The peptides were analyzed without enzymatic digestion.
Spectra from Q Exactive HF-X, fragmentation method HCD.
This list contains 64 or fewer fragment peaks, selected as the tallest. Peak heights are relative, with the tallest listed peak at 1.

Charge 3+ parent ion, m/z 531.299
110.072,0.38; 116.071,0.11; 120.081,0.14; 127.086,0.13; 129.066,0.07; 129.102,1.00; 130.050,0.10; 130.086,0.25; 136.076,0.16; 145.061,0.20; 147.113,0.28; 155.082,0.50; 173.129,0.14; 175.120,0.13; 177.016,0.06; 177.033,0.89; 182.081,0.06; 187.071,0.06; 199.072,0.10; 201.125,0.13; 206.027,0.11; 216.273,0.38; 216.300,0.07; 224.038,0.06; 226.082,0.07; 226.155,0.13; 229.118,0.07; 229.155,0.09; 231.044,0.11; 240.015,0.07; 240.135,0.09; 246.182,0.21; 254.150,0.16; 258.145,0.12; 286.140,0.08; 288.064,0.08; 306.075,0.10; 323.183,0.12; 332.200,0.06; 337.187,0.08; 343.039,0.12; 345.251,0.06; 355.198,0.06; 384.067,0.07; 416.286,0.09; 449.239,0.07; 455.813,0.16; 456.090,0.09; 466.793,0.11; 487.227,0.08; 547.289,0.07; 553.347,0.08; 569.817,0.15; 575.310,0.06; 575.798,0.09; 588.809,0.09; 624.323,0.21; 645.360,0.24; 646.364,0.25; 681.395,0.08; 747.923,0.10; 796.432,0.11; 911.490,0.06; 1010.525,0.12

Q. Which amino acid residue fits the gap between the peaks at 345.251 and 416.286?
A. With a residue mass of 71.037, alanine (A) matches the gap of 71.035.

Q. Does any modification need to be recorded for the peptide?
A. No modification to report.

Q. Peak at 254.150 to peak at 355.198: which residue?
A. Spacing 101.048 -> threonine (T), residue mass 101.048.

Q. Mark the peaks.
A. [(147.113, "y1"), (246.182, "y2"), (345.251, "y3"), (173.129, "y3++"), (416.286, "y4"), (553.347, "y5"), (796.432, "y7"), (1010.525, "y9"), (569.817, "y10++"), (747.923, "y14++"), (155.082, "b2"), (254.150, "b3"), (355.198, "b4"), (911.490, "b9"), (588.809, "b11++"), (624.323, "b12++"), (129.102, "y1-H2O"), (130.086, "y1-NH3"), (229.155, "y2-NH3"), (337.187, "b4-H2O"), (127.086, "a2"), (226.155, "a3"), (240.135, "internal-GVT-H2O"), (258.145, "internal-GVT"), (110.072, "immonium H")]

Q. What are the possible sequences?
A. {"PGVTVKDVDQHAVVK": "high, 99%"}

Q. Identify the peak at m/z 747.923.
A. At m/z 747.923: y14++, corresponding to the last 14 residues (GVTVKDVDQHAVVK), charge 2+.

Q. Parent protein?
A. 40S ribosomal protein S19a (HERILL_LOCUS10445, A0A7R8UVJ5), residues 2 to 16.

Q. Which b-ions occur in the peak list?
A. b2, b3, b4, b9, b11 and b12.

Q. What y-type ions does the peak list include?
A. y1, y2, y3, y4, y5, y7, y9, y10 and y14.